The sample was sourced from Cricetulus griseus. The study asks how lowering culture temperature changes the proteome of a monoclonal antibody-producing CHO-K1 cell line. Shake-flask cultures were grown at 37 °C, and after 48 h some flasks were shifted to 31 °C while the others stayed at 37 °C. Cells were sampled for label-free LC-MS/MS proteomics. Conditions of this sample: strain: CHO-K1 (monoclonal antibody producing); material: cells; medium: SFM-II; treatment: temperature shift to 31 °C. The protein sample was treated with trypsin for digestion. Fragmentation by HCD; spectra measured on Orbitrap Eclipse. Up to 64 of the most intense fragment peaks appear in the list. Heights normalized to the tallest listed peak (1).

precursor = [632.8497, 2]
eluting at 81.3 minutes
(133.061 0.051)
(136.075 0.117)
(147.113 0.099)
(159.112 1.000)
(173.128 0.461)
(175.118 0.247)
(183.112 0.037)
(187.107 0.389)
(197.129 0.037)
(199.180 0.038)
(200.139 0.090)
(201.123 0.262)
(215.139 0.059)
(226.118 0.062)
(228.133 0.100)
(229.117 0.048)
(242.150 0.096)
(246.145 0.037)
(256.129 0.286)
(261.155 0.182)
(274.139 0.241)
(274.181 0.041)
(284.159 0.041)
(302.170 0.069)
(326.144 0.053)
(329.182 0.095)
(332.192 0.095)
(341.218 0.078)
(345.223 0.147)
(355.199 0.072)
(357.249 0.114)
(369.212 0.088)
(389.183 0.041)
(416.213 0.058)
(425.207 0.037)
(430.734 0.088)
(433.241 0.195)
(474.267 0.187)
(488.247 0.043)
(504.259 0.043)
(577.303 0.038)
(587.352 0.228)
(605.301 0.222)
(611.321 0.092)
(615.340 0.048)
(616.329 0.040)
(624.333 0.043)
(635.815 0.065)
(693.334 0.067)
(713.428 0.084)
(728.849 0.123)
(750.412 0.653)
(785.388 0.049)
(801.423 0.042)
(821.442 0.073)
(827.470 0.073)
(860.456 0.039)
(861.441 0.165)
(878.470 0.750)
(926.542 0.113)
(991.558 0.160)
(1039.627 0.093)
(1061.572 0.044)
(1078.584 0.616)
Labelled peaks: y1 +R 175.118; y3 +AV 345.223; y4 +E 474.267; y5 +L 587.352; y6 +Y 750.412; y7 +Q 878.470; y8 +I 991.558; y9 +S 1078.584; b2 +SV 187.107; b3 +S 274.139; y7-H2O 860.456; y7-NH3 861.441; y7-H2O^2+ 430.734; b3-H2O 256.129; b4-H2O 369.212; a2 159.112; a3 246.145; precursor-NH3^2+ 624.333; internal SI-CO 173.128; internal SI-H2O 183.112; internal SI 201.123; internal IQ 242.150; internal SIQ 329.182; imm(Y) 136.075
Proposed peptide: SVSIQYLEAVR
Match confidence: 0.90
Lower-ranked matches: none
Modifications: none
Elemental formula: C56H93N15O18
Theoretical neutral mass: 1263.6823 Da
Share of listed intensity explained: 68%